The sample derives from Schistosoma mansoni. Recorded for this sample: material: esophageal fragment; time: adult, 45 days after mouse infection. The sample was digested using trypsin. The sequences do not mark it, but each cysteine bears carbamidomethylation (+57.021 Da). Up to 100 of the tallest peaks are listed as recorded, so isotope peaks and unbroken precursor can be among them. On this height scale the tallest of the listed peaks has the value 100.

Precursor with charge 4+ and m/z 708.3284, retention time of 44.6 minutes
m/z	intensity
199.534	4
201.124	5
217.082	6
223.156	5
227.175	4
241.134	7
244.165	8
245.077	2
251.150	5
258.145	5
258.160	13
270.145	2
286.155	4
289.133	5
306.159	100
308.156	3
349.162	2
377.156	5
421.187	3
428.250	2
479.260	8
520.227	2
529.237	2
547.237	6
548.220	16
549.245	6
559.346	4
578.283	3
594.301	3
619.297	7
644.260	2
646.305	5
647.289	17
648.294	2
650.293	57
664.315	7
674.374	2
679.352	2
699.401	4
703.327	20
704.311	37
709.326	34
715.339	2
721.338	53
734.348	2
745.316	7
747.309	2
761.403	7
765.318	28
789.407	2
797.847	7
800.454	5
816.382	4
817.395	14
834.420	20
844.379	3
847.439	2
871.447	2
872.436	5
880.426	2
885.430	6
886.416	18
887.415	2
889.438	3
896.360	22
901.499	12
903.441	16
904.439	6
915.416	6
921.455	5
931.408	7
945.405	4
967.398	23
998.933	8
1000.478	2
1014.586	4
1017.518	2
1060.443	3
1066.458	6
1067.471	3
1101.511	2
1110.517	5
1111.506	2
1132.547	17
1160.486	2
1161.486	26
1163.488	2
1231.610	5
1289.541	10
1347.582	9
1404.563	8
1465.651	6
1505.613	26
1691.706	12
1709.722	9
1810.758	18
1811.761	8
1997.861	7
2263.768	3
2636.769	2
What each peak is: {"201.124": "int IS", "217.082": "int TD", "245.077": "int DE", "258.145": "int GIS", "289.133": "y2-NH3", "306.159": "y2", "377.156": "b4-NH3", "421.187": "y3", "547.237": "b6-H2O", "548.220": "b6-NH3", "549.245": "y4", "646.305": "b7-H2O", "647.289": "b7-NH3", "648.294": "b7-NH3 isotope", "650.293": "y5", "664.315": "b7", "703.327": "b8-H2O", "704.311": "b8-NH3", "721.338": "b8", "747.309": "y6-H2O", "765.318": "y6", "797.847": "y14++", "817.395": "b9-NH3", "834.420": "b9", "896.360": "y7", "903.441": "b10-H2O", "904.439": "b10-H2O isotope", "921.455": "b10", "967.398": "y8", "998.933": "y18++", "1066.458": "y9", "1067.471": "y9 isotope", "1163.488": "y10-H2O", "1465.651": "y13", "1691.706": "y15-H2O", "1709.722": "y15", "1810.758": "y16", "1811.761": "y16 isotope"}
Sequence: QAGHGNVGISVTDEAGRDVAMDTQDMR
P(correct): 99%
Precursor error: +2.6 ppm | Explained intensity: 61% | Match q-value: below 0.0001 | Residues the ladder does not order: Q1-V7, A15-D18, M26-R27
Probably co-isolated: HGFHVHEFGDTTNGCTSAGAHFNPTK, 4+, precursor 707.31. Ions: b5 578.283, b6 715.339, b7 844.379, y8 871.447